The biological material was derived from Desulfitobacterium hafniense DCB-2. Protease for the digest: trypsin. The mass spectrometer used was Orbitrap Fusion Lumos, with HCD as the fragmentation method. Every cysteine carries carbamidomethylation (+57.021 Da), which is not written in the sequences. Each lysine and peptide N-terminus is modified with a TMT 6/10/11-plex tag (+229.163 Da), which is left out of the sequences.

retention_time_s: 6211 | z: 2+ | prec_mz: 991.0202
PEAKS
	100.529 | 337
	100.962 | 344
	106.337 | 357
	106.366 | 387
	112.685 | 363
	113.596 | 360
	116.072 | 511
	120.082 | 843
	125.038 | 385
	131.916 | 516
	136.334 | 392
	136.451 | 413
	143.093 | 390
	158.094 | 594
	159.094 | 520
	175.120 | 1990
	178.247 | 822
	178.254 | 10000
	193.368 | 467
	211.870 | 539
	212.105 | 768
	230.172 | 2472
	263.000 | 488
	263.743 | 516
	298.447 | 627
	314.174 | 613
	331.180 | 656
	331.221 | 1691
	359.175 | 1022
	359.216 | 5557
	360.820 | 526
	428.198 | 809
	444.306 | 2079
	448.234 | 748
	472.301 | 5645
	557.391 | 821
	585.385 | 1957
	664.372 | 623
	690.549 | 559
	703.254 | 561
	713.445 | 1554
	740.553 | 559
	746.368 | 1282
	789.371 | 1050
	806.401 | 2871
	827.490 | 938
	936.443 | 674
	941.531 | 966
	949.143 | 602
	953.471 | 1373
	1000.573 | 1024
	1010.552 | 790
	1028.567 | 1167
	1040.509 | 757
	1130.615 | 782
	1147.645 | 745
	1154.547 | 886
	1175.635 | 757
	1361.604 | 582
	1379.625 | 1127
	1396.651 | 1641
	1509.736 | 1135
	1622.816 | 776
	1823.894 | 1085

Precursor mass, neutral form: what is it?
It is 1980.026 Da, since (m/z − 1.00728) × 2 gives that value.

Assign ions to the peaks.
120.082 → Imm-F
158.094 → y(1)-NH3
159.094 → Imm-W
175.120 → y(1)
212.105 → internal PGG
230.172 → whole tag
331.221 → a(1)
359.175 → internal FPGG
359.216 → b(1)
444.306 → a(2)
448.234 → y(3)
472.301 → b(2)
557.391 → a(3)
585.385 → b(3)
713.445 → b(4)
746.368 → y(13)-H2O^2+
789.371 → y(7)-NH3
806.401 → y(7)
827.490 → b(5)
936.443 → y(8)-NH3
941.531 → b(6)
953.471 → y(8)
1000.573 → a(7)
1010.552 → b(7)-H2O
1028.567 → b(7)
1040.509 → y(9)
1147.645 → a(8)
1154.547 → y(10)
1175.635 → b(8)
1379.625 → y(12)-NH3
1396.651 → y(12)
1509.736 → y(13)
1622.816 → y(14)

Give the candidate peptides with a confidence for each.
ELIQNNSFPGGFSWR 99%

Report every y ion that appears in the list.
y1, y3, y7, y8, y9, y10, y12, y13 and y14.

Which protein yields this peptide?
Carboxyl-terminal protease (Dhaf_4427, B8FVN0), residues 416 to 430.

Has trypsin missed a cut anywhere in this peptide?
Zero missed sites.

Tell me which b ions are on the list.
b1, b2, b3, b4, b5, b6, b7 and b8.